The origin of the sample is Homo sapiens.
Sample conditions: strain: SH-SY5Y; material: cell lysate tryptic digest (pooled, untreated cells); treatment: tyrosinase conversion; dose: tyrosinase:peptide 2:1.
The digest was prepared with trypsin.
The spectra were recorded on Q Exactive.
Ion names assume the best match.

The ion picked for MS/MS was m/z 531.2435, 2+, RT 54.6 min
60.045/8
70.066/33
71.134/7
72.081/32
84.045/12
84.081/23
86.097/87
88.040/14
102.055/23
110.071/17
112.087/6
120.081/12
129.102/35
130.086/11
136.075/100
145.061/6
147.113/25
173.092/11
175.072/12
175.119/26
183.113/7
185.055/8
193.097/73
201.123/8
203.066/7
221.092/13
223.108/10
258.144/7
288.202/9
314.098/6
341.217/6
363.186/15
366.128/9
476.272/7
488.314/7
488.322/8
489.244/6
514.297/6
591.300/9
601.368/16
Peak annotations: 147.113 -> y1 | 363.186 -> y3 | 476.272 -> y4 | 591.300 -> y5 | 221.092 -> b2 | 129.102 -> y1-H2O | 130.086 -> y1-NH3 | 258.144 -> y2-H2O | 193.097 -> a2 | 183.113 -> int IS-H2O | 201.123 -> int IS | 366.128 -> int SYD | 60.045 -> Imm-S | 84.045 -> Imm-E-H2O | 84.081 -> Imm-K-NH3 | 86.097 -> Imm-L/I | 88.040 -> Imm-D | 102.055 -> Imm-E | 136.075 -> Imm-Y
Sequence: GYSYDISEK
Est. probability: 90%
Formula: C47H68N10O18
Mass error: +1.1 ppm
Explained intensity: 66%
Cleavages seen: 5 of 8
Protein: Microtubule-associated protein 1B (MAP1B, P46821)
Organism: Homo sapiens
Measured neutral mass: 1060.472 Da
Order not fixed by the main ion series: G1-Y2, S3-Y4, S7-E8